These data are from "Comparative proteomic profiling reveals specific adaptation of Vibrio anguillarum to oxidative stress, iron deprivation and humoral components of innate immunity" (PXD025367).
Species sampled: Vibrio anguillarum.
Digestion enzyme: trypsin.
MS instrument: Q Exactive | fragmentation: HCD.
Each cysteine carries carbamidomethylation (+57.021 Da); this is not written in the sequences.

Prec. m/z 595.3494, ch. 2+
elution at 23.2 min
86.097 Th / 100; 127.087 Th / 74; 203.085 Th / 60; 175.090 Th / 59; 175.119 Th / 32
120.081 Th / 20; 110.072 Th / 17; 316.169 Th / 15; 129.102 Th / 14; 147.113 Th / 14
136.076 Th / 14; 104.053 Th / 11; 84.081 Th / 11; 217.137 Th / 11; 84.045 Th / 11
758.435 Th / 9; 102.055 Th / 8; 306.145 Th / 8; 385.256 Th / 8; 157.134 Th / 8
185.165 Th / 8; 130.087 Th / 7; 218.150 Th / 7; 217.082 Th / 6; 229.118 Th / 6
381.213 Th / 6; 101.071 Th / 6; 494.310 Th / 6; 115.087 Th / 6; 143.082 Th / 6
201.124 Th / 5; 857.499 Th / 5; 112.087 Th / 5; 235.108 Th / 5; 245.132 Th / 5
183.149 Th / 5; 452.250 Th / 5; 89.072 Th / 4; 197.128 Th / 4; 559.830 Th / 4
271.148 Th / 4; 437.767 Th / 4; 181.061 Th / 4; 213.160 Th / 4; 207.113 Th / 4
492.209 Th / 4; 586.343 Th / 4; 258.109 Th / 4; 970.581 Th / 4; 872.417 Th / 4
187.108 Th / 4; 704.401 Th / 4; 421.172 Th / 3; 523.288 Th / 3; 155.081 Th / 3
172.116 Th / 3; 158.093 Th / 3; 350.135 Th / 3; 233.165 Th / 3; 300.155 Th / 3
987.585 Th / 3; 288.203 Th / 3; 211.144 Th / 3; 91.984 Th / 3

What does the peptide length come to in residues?
Number of residues: 10.

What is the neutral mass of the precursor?
That works out to 1188.684 Da: (m/z − 1.00728) × 2.

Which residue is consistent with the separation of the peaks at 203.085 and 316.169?
A residue mass of 113.084, that of leucine or isoleucine (L/I), matches the observed gap of 113.084.

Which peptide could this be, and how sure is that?
AMLVSFRPLR
Probability: 0.99
Not ruled out: nothing close

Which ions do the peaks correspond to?
y1 +R 175.119, y2 +L 288.203, y3 +P 385.256, y7^2+ 437.767, y8^2+ +L 494.310, y9^2+ +M 559.830, b2 +AM 203.085, b3 +L 316.169, y1-NH3 158.093, y6-NH3 758.435, y7-NH3 857.499, y8-NH3 970.581, a2 175.090, precursor-H2O^2+ 586.343, internal-PL-CO 183.149, internal-LV-CO 185.165, internal-VS 187.108, internal-SF-CO 207.113, internal-PL 211.144, internal-LV 213.160, internal-ML-CO 217.137, internal-SF 235.108, internal-ML 245.132, Imm-L/I 86.097, Imm-M 104.053, Imm-R-NH3 112.087, Imm-F 120.081

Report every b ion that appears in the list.
b2 and b3.

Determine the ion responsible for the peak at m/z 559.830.
The peak at m/z 559.830 belongs to y9^2+, i.e. the last 9 residues (MLVSFRPLR), charge 2+.

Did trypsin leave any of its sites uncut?
It has none.